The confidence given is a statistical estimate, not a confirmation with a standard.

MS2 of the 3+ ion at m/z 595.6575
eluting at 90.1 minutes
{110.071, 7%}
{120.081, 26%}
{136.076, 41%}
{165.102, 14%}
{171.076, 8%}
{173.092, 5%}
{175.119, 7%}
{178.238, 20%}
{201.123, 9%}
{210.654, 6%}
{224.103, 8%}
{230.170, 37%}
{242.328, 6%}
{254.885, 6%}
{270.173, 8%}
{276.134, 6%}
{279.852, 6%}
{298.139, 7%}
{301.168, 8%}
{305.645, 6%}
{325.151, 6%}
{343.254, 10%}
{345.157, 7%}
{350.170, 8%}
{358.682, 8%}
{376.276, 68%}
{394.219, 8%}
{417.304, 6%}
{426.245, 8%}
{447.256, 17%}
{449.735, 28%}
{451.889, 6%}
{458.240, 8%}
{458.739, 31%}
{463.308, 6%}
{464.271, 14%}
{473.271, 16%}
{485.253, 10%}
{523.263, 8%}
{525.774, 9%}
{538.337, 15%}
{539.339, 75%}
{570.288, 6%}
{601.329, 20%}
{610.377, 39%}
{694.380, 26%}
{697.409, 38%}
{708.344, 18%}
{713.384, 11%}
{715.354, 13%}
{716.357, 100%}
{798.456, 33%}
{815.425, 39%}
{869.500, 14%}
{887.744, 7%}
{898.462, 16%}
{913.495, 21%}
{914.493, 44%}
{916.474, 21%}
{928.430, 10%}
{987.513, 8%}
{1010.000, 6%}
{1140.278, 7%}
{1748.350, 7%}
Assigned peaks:
| m/z | ion |
|---|---|
| 376.276 | y1 |
| 539.339 | y2 |
| 270.173 | y2^2 |
| 610.377 | y3 |
| 697.409 | y4 |
| 798.456 | y5 |
| 869.500 | y6 |
| 473.271 | b2 |
| 601.329 | b3 |
| 716.357 | b4 |
| 815.425 | b5 |
| 916.474 | b6 |
| 987.513 | b7 |
| 426.245 | y6-H2O^2 |
| 898.462 | b6-H2O |
| 173.092 | internal TA |
| 201.123 | internal VT |
| 136.076 | imm. Y |
| 230.170 | intact tag |
Possible peptides:
1. (tmt)-GWQDVTATSAYK(tmt) (99%)
Precursor mass error: -0.2 ppm
Intensity explained: 53%
Cleavages seen: 10 of 11
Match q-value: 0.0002
Measured neutral mass: 1783.951 Da
Stretches of unproven order: G1-W2

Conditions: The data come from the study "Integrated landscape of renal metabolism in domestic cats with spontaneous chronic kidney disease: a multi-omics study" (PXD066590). Species of origin: Felis catus. Conditions of this sample: material: kidney medulla. enzyme=trypsin. Acquired on Orbitrap Fusion Lumos.